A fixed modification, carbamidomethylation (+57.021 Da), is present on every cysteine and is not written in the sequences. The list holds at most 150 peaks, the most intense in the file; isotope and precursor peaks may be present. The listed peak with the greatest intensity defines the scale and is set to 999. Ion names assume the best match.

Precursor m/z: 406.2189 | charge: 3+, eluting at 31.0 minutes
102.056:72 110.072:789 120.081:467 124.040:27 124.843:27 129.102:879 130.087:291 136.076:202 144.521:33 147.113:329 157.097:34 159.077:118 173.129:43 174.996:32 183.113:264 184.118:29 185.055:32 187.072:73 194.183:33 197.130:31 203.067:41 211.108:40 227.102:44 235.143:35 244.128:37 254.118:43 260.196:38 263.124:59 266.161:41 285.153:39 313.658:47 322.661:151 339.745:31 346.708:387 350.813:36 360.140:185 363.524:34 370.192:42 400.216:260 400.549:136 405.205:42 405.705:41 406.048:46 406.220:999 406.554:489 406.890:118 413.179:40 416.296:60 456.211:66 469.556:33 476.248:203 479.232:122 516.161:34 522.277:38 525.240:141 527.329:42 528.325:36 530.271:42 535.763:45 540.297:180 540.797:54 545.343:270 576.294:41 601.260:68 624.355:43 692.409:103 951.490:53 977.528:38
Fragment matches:
147.11  y1 +K
260.20  y2 +L
416.30  y3 +R
545.34  y4 +E
692.41  y5 +F
346.71  y5++
951.49  y8 +GSD
476.25  y8++
540.30  y9++ +K
266.16  b2 +HK
525.24  b5 +GSD
263.12  b5++
479.23  b8++ +FER
129.10  y1-H2O
130.09  y1-NH3
527.33  y4-H2O
254.12  b5-H2O++
400.22  prec-H2O+++
406.22  prec+++
185.06  int(SD-H2O)
203.07  int(SD)
102.06  imm(E)
110.07  imm(H)
120.08  imm(F)
400.55  prec-H2O+++ 13C
406.55  prec+++ 13C
406.89  prec+++ 13C2
540.80  y9++ 13C
Peptide: HKGSDFERLK (confidence 99%)
Modifications: none
Calculated mass: 1215.6360 Da
Precursor mass error: -0.9 ppm
Intensity explained: 74%
Bonds covered: 7 of 9
Protein: Electron transfer flavoprotein-ubiquinone oxidoreductase, mitochondrial (ETFDH, Q16134)
Position in protein: 488-497
Species: Homo sapiens
Observed mass: 1215.635 Da

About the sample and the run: Source species: Homo sapiens. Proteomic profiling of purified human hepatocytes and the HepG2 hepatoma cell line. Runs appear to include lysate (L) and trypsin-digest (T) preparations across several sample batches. Sample details: method: Q Exactive, LC-MS/MS. Digested with trypsin. For these spectra the fragmentation method was HCD.